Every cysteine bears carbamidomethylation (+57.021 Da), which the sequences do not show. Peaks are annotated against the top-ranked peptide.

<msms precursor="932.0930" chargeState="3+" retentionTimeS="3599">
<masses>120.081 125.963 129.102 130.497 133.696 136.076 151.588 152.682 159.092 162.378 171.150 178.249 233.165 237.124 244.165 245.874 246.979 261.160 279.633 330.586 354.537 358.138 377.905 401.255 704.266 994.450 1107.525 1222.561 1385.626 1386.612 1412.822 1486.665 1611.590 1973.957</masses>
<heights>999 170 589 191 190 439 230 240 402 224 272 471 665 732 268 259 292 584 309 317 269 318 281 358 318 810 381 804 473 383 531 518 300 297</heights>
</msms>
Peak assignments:
994.450 y9
1107.525 y10 +I
1222.561 y11 +D
1385.626 y12 +Y
1486.665 y13 +T
261.160 b2 +LF
129.102 y1-H2O
233.165 a2
120.081 F immonium
136.076 Y immonium
159.092 W immonium
Plausible peptides:
1. LFEGDNWFWLTYDISEMAEDGKK (0.90)
Mods: none
Molecular formula: C129H180N28O40S
Theoretical neutral mass: 2793.2632 Da
Precursor error: -2.2 ppm
Bonds covered: 6 of 22
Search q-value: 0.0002

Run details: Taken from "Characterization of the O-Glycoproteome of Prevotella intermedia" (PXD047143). The analysed material came from Prevotella intermedia ATCC 25611 = DSM 20706. Sample conditions: strain: ATCC 25611. The enzyme used for digestion was trypsin. The peptides were measured on Orbitrap Fusion Lumos.